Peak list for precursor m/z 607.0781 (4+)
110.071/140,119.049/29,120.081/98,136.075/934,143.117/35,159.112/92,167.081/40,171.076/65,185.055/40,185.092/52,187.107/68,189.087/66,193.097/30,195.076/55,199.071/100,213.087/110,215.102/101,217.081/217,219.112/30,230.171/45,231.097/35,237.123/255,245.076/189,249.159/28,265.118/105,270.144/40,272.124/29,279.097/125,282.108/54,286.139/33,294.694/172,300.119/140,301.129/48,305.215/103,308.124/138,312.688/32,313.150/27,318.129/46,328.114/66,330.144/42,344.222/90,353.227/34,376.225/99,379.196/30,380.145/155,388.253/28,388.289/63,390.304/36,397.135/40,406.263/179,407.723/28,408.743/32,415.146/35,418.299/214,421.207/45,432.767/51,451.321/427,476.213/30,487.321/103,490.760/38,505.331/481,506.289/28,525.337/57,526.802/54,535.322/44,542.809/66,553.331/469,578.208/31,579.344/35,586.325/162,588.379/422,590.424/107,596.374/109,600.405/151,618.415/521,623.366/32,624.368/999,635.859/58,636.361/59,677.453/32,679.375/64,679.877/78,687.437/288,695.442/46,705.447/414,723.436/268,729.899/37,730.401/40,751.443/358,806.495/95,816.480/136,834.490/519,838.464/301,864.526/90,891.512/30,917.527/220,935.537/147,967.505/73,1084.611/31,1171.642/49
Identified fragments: 110.07 imm. H; 120.08 imm. F; 136.08 imm. Y; 159.11 internal SV-CO; 171.08 internal TS-H2O; 187.11 internal SV; 189.09 internal TS; 213.09 internal ET-H2O; 215.10 internal VD; 217.08 internal DE-CO; 219.11 internal FA; 231.10 internal ET; 245.08 internal DE; 286.14 internal AVD; 294.69 y_2++; 300.12 internal ETS-H2O; 301.13 internal YH; 305.22 cleaved tag; 308.12 internal SGY; 318.13 internal ETS; 376.23 y_3++; 406.26 b_1; 421.21 internal SGYI; 432.77 y_4++; 451.32 y_1; 525.34 a_2; 535.32 b_2-H2O; 542.81 y_6++; 553.33 b_2; 586.33 y_7++; 588.38 y_2; 596.37 a_3; 624.37 b_3; 635.86 y_8++; 636.36 y_8++ isotope; 679.38 y_9++; 679.88 y_9++ isotope; 695.44 a_4; 723.44 b_4; 729.90 y_10++; 730.40 y_10++ isotope; 751.44 y_3; 838.46 b_5; 864.53 y_4; 967.51 b_6; 1084.61 y_6; 1171.64 y_7
Proposed peptide: [TMTpro]-TFAVDETSVSGYIYHK[TMTpro], probability 99%
PTMs: a TMTpro tag on the N-terminus and a TMTpro tag on K16 | Error: +0.4 ppm | Explained intensity: 58% | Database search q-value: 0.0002 | Protein: Regulator of nonsense transcripts 1 (UPF1, Q92900) | Location: 440-455 | Residues the ladder does not order: G11-Y12

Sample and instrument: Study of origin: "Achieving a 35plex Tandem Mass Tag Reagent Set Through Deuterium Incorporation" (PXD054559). The origin of the sample is Homo sapiens. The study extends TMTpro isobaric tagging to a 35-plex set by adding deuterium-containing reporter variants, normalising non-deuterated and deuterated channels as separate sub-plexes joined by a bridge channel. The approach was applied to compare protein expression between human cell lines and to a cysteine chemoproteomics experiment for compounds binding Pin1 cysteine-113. Recorded for this sample: material: cells. enzyme=trypsin. The fragments were produced by HCD.